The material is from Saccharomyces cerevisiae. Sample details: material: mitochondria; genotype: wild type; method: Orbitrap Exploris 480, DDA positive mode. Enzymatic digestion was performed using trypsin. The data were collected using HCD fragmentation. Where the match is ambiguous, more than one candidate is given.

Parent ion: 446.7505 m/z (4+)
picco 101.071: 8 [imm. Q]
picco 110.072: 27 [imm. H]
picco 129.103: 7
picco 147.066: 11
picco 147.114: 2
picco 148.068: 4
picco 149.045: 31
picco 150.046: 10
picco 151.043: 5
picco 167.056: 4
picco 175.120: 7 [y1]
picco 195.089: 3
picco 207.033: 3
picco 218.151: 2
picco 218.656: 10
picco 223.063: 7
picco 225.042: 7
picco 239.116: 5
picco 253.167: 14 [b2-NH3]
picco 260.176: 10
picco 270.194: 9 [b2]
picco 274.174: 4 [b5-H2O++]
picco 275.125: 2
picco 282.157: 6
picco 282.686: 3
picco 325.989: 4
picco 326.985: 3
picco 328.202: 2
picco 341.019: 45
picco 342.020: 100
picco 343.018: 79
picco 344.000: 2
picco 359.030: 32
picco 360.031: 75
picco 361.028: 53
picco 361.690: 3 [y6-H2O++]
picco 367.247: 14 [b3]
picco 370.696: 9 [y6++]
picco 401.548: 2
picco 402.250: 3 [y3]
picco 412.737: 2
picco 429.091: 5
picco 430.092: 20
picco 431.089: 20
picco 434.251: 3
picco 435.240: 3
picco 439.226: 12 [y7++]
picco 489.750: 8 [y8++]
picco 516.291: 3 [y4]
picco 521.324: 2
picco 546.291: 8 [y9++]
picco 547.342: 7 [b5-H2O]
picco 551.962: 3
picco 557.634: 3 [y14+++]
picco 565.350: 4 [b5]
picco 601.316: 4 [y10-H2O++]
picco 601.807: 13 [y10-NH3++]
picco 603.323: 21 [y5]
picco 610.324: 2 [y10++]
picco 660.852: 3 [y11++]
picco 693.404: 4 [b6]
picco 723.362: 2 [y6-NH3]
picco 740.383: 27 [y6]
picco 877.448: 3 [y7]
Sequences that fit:
1. IRPPTQLTHHSNNLR, 0.99
Modified residues: none | Theoretical neutral mass: 1782.9601 Da | Precursor error: +7.1 ppm | Intensity explained: 27% | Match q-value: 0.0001 | Taxon: Saccharomyces cerevisiae | Precursor neutral mass: 1782.973 Da